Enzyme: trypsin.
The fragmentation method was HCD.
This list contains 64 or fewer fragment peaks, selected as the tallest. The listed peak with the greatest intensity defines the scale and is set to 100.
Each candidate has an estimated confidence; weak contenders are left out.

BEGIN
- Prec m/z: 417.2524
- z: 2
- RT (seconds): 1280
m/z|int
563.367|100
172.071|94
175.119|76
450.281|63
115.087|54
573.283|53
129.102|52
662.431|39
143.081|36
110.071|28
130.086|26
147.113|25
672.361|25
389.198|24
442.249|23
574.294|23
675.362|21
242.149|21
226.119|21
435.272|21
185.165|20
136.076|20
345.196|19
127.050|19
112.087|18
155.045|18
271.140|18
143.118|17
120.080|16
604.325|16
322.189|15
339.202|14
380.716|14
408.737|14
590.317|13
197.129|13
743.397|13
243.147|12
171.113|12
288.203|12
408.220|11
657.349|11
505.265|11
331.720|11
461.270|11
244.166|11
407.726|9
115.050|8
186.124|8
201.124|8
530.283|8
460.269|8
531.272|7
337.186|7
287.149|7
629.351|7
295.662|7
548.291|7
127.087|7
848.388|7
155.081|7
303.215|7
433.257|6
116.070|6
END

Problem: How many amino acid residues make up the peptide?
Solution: 7 residues in total.

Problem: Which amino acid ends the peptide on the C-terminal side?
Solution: Lysine, K.

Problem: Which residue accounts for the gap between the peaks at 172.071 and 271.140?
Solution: Gap: 99.069 | Match: valine (V) | Residue mass: 99.068

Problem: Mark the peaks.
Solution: 563.367 y4, 172.071 b2, 450.281 y3, 129.102 y1-H2O, 662.431 y5, 130.086 y1-NH3, 147.113 y1, 112.087 Imm-R-NH3, 155.045 b2-NH3, 271.140 b3, 120.080 Imm-F, 408.737 prec-NH3++, 243.147 a3, 331.720 y5++, 303.215 y2, 433.257 y3-NH3

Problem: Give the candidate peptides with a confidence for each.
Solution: GNVIFRK, 98%

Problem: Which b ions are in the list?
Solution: b2 and b3.

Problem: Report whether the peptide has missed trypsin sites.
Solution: 1 in total, after R6.